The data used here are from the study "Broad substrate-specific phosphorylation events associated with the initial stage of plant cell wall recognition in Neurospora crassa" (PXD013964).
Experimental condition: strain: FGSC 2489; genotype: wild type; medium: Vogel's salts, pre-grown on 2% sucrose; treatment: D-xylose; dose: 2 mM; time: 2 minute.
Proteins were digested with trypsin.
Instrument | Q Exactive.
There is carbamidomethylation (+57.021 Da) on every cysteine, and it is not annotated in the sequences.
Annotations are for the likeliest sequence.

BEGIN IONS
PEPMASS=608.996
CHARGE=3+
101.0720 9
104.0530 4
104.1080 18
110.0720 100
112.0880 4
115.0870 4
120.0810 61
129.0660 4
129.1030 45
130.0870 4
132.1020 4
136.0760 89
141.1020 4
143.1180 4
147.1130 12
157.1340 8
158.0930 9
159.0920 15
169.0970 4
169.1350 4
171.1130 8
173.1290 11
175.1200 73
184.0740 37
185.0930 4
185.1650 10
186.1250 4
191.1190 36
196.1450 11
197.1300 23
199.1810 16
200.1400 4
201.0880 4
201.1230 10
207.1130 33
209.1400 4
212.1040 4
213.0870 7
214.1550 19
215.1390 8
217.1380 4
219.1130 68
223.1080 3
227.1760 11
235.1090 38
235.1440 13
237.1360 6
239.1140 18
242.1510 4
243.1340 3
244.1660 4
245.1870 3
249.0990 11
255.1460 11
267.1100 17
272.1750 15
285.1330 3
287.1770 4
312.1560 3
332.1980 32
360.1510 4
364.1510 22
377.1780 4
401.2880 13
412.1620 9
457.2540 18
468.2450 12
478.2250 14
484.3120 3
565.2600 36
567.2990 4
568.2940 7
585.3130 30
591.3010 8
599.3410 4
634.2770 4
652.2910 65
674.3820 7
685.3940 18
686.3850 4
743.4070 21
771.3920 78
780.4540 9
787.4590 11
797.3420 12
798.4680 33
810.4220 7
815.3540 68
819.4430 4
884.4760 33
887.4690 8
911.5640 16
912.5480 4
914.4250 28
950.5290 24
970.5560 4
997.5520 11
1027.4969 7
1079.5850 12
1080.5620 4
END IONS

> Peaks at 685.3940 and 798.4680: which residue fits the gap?
It works out to 113.0740, which fits leucine or isoleucine (L/I) (residue mass 113.0841).

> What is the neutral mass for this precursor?
1823.966 Da [(m/z − 1.00728) × 3].

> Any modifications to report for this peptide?
The answer is no.

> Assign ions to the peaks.
ion	m/z
y1+	175.1200
y3+	377.1780
y4+	478.2250
y5+	565.2600
y6+	652.2910
y7+	815.3540
y8+	914.4250
y9+	1027.4969
b2+	200.1400
b7+	685.3940
b8+	798.4680
b9+	911.5640
b13++	674.3820
y1-NH3+	158.0930
y3-NH3+	360.1510
y6-H2O+	634.2770
y7-H2O+	797.3420
b5-NH3+	468.2450
b8-H2O+	780.4540
a3+	287.1770
Imm-R-NH3	112.0880
Imm-Y	136.0760

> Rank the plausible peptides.
1. AKDLGSLLLVYSSTSDR (prob. 0.99)

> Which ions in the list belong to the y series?
y1, y3, y4, y5, y6, y7, y8 and y9.

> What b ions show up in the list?
b2, b7, b8, b9 and b13.